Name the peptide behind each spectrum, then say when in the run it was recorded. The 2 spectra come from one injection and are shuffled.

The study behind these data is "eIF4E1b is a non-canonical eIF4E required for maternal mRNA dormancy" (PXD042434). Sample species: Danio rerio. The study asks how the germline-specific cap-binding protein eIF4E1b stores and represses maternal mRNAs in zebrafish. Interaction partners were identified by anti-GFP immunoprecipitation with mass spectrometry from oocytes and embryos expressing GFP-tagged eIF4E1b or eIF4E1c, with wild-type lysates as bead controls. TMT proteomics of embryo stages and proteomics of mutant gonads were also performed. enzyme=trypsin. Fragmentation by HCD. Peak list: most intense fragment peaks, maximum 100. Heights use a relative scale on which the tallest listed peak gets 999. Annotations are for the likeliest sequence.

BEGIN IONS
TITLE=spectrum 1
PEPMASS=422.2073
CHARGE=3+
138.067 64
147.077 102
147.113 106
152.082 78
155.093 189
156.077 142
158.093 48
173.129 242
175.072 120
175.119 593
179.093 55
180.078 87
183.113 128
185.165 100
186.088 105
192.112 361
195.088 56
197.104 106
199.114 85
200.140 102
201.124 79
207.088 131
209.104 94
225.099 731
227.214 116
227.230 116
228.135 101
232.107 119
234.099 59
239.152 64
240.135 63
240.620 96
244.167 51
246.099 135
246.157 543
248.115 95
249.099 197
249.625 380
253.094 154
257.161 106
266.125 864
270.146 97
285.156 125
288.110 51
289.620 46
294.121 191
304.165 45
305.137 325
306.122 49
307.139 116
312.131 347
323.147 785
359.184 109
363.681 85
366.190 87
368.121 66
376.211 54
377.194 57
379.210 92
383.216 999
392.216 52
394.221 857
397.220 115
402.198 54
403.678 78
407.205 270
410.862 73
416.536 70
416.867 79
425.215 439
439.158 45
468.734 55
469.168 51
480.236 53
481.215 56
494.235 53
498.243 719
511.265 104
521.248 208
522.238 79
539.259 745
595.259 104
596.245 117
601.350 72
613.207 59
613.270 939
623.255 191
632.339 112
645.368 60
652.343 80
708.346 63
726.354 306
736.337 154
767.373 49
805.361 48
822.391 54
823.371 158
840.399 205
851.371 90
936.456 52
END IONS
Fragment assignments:
- y1, 175.119
- y2, 246.157
- y3, 383.216
- y3++, 192.112
- y4, 498.243
- y4++, 249.625
- y5, 613.270
- y5++, 307.139
- y6, 726.354
- y6++, 363.681
- y7, 840.399
- b2, 225.099
- b3, 312.131
- b4, 425.215
- b5, 539.259
- b6, 652.343
- b7, 767.373
- y1-NH3, 158.093
- y3-NH3, 366.190
- y4-H2O, 480.236
- y4-NH3, 481.215
- y4-H2O++, 240.620
- y5-H2O, 595.259
- y5-NH3, 596.245
- y6-H2O, 708.346
- y7-H2O, 822.391
- y7-NH3, 823.371
- y8-NH3, 936.456
- y8-NH3++, 468.734
- b2-H2O, 207.088
- b3-H2O, 294.121
- b4-H2O, 407.205
- b5-H2O, 521.248
- a2, 197.104
- a4, 397.220
- a5, 511.265
- parent-NH3+++, 416.536
- internal SS-CO, 147.077
- internal SL-CO, 173.129
- internal SS, 175.072
- internal SL-H2O, 183.113
- internal LN-CO, 200.140
- internal SL, 201.124
- internal HA, 209.104
- internal LN, 228.135
- internal DH, 253.094
- internal DDH, 368.121
- internal SSLN, 402.198
- internal DDHA, 439.158
- parent-NH3+++ 13C, 416.867
Peptide call: HSSLNLDDHAR
Reliability: firm
Other candidates: none
RT (min): 19.3

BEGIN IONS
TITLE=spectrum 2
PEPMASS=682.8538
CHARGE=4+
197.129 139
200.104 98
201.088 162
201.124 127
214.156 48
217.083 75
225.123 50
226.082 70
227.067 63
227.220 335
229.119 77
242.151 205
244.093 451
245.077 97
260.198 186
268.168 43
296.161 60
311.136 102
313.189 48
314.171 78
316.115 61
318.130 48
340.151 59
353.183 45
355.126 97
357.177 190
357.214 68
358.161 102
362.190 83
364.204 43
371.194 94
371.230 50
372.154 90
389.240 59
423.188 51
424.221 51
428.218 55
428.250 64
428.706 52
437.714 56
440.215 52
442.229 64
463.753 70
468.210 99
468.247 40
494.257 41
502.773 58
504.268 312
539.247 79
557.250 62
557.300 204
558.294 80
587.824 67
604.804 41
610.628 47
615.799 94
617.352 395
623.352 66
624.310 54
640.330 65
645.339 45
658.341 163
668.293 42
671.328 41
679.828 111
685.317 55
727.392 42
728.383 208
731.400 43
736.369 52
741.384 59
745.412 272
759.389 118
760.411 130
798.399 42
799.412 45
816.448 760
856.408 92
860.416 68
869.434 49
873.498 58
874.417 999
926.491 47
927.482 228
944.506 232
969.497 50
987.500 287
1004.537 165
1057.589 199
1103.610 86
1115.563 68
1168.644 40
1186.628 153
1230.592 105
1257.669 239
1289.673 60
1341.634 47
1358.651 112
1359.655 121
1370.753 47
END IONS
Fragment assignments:
- y2, 260.198
- y3, 389.240
- y4, 504.268
- y5, 617.352
- y6, 745.412
- y7, 816.448
- y8, 944.506
- y9, 1057.589
- y10, 1186.628
- y11, 1257.669
- y12, 1370.753
- b3, 357.214
- b4, 428.250
- b5, 557.300
- b6, 658.341
- b7, 759.389
- b8, 874.417
- b8++, 437.714
- b9, 987.500
- b9++, 494.257
- b10, 1115.563
- b11, 1230.592
- b11++, 615.799
- b12, 1358.651
- b12++, 679.828
- b13++, 736.369
- y3-H2O, 371.230
- y6-H2O, 727.392
- y6-NH3, 728.383
- y6-H2O++, 364.204
- y8-H2O, 926.491
- y8-NH3, 927.482
- y8-H2O++, 463.753
- b6-H2O, 640.330
- b7-H2O, 741.384
- b7-H2O++, 371.194
- b8-H2O, 856.408
- b8-H2O++, 428.706
- b9-H2O, 969.497
- b12-NH3, 1341.634
- a7, 731.400
- internal QA, 200.104
- internal AE, 201.088
- internal LD-CO, 201.124
- internal LQ-CO, 214.156
- internal TD, 217.083
- internal DE-H2O, 227.067
- internal LD, 229.119
- internal LQ, 242.151
- internal QD, 244.093
- internal DE, 245.077
- internal IAE-H2O, 296.161
- internal QIA, 313.189
- internal IAE, 314.171
- internal DAE, 316.115
- internal TTD, 318.130
- internal IDE-H2O, 340.151
- internal DLQ, 357.177
- internal IDE, 358.161
- internal QDQ, 372.154
- internal DQIA, 428.218
- internal QIAE, 442.229
- b12 13C, 1359.655
Peptide call: KLDAETTDLQDQIAELQAQIDELK
Reliability: firm
Other candidates: none
RT (min): 121.4